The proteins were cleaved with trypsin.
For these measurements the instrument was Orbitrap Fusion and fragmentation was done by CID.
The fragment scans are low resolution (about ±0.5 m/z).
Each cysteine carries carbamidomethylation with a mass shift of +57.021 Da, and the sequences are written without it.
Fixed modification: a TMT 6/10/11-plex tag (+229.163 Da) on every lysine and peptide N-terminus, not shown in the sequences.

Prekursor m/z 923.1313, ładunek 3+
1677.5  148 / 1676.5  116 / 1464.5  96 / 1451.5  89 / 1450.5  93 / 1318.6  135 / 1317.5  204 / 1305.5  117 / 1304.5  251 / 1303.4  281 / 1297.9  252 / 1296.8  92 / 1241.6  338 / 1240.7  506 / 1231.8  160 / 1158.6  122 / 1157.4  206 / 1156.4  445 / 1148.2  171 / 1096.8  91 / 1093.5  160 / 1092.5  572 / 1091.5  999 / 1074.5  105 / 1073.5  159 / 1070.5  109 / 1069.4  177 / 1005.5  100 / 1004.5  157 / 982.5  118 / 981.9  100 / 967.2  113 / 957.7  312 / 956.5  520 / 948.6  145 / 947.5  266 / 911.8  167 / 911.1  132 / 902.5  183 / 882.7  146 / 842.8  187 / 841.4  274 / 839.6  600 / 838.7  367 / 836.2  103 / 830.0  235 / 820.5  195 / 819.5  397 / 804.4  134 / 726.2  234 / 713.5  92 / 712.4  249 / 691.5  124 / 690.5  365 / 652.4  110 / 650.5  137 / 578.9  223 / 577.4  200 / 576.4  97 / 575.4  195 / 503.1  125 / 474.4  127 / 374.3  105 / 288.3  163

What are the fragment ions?
ion	m/z
b8	1091.5
b8 isotope	1092.5
y8	956.5
b20²⁺	1240.7
y10	1156.4
b5	819.5
y14²⁺	838.7
b4	690.5
y11	1303.4
y7	841.4
b6	947.5
y11 isotope	1304.5
y6	712.4
y14-H2O²⁺	830.0
y12²⁺	726.2
y10²⁺	578.9
y10 isotope	1157.4
b10	1317.5
b3	577.4
b5 isotope	820.5
y5	575.4
y9	1069.4
y2 or y5²⁺	288.3
b8-H2O	1073.5
b7	1004.5
y15²⁺	882.7
b6 isotope	948.6
b10 isotope	1318.6
y16²⁺	911.1
y4	474.4
b4 isotope	691.5
y11²⁺	652.4
y9 isotope	1070.5
b8-H2O isotope	1074.5
b7 isotope	1005.5
y5 isotope	576.4
b11	1464.5
y12	1450.5
y6 isotope	713.5
b17²⁺	1096.8
y12 isotope	1451.5

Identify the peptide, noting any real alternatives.
FSILEQGSPEFFSIDEHTGEIR (confidence 99%)

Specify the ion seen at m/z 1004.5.
Ion b7 is the peak at m/z 1004.5: the first 7 residues (FSILEQG), charge 1+.

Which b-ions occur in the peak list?
b3, b4, b5, b6, b7, b8, b10, b11, b17 and b20.

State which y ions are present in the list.
y4, y5, y6, y7, y8, y9, y10, y11, y12, y14, y15 and y16.